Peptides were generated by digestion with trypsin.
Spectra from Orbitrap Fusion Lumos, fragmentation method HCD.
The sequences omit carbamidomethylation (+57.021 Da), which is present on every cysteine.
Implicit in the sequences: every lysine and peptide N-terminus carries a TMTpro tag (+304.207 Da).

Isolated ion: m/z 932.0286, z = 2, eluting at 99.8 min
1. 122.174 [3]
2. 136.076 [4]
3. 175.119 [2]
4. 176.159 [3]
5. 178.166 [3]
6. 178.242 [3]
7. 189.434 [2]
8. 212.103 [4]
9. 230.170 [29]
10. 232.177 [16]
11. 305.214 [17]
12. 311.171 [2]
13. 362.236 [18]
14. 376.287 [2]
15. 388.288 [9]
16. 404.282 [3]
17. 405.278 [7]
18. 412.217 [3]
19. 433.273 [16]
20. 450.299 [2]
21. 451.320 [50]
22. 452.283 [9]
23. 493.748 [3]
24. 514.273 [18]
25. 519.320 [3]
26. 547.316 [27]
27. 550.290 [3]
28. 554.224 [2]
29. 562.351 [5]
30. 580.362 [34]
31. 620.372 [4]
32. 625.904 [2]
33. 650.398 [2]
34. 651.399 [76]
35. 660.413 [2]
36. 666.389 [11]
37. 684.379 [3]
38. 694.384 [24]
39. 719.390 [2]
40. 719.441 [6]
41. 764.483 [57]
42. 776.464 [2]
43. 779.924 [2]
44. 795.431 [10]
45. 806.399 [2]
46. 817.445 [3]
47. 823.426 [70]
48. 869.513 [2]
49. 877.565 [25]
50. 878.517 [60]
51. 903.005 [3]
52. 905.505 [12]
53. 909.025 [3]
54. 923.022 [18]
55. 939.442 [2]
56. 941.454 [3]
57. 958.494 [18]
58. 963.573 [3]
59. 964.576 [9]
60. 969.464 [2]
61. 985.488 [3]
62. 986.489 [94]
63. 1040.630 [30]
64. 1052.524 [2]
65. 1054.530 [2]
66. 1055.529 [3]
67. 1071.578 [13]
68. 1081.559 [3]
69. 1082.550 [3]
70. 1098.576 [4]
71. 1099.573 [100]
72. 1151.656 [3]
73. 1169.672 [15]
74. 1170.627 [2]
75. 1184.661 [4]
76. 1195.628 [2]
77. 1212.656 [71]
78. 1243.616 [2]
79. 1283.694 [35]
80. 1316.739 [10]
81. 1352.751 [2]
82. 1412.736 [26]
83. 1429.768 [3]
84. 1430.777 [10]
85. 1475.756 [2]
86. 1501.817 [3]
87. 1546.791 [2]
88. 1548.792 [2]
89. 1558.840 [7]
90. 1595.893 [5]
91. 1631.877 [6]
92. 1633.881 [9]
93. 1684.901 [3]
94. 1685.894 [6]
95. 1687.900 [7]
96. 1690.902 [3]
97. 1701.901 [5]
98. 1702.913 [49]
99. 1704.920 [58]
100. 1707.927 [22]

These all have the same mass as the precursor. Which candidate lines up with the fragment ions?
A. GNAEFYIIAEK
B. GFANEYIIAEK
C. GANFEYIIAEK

Option C: GANFEYIIAEK. Matching b and y ions: 17 for A, 16 for B and 20 for C.

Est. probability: 99%
Labelled peaks: immonium Y 136.08; tag ion 305.21; b1 362.24; a2 405.28; b2 433.27; y1 451.32; a3 519.32; b3 547.32; internal NFEY 554.22; y2-18 562.35; y2 580.36; y3 651.40; a4 666.39; b4 694.38; y4 764.48; a5 795.43; b5-17 806.40; b5 823.43; y5 877.57; precursor-18(2+) 923.02; a6 958.49; b6-17 969.46; b6 986.49; y6 1040.63; a7 1071.58; b7-18 1081.56; b7-17 1082.55; b7 1099.57; y7-18 1151.66; y7 1169.67; a8 1184.66; b8-17 1195.63; b8 1212.66; b9 1283.69; y8 1316.74; b10 1412.74; y9 1430.78; y10 1501.82